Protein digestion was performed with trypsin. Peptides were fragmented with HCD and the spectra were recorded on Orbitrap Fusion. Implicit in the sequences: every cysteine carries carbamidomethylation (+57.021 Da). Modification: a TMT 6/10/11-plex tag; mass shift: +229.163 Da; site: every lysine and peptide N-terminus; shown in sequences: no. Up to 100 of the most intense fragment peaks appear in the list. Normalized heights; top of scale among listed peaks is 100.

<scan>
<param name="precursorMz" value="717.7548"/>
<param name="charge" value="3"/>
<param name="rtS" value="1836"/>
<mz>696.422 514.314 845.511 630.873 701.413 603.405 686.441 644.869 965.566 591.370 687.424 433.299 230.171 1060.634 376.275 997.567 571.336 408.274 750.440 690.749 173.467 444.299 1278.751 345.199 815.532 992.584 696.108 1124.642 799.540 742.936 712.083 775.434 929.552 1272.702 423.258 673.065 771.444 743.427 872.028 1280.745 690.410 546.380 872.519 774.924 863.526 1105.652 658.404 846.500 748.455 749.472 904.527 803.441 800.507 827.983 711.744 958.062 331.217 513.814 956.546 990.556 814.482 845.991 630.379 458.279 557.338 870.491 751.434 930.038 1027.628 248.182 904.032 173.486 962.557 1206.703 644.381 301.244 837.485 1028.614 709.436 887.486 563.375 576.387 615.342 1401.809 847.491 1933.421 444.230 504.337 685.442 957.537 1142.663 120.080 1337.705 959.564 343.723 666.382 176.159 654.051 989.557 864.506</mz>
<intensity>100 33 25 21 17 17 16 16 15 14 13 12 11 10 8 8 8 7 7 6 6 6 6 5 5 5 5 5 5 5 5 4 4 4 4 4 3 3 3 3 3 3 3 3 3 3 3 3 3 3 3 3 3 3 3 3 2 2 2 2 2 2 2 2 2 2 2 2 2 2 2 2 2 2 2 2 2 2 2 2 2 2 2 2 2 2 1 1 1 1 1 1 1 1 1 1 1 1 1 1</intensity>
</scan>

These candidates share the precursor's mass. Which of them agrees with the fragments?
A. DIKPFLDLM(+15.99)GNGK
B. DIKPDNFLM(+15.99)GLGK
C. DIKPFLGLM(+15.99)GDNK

Option B. Compare the matched b and y ions: 9 for A, 21 for B and 7 for C.

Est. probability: 99%
Marked peaks: 120.080 -> F immonium | 230.171 -> tag ion | 345.199 -> b1 | 376.275 -> y1 | 408.274 -> b3++ | 433.299 -> y2 | 458.279 -> b2 | 514.314 -> b5++ | 546.380 -> y3 | 571.336 -> b6++ | 603.405 -> y4 | 644.869 -> b7++ | 686.441 -> y5-CH4SO | 696.422 -> p-CH4SO+++ | 701.413 -> b8++ | 711.744 -> p-H2O+++ | 712.083 -> p-NH3+++ | 750.440 -> y5 | 774.924 -> b9++ | 803.441 -> b10++ | 815.532 -> b3 | 846.500 -> y6-NH3 | 847.491 -> y11++ | 863.526 -> y6 | 872.028 -> y12-CH4SO++ | 904.032 -> y12++ | 904.527 -> y12++ 13C | 1027.628 -> b5 | 1060.634 -> y8-CH4SO | 1124.642 -> y8 | 1401.809 -> b8
Likely also present: TLFPPFQK, 2+, precursor 718.44. Ions: 504.337 -> y2 | 591.370 -> b3 | 748.455 -> y4 | 845.511 -> y5 | 992.584 -> y6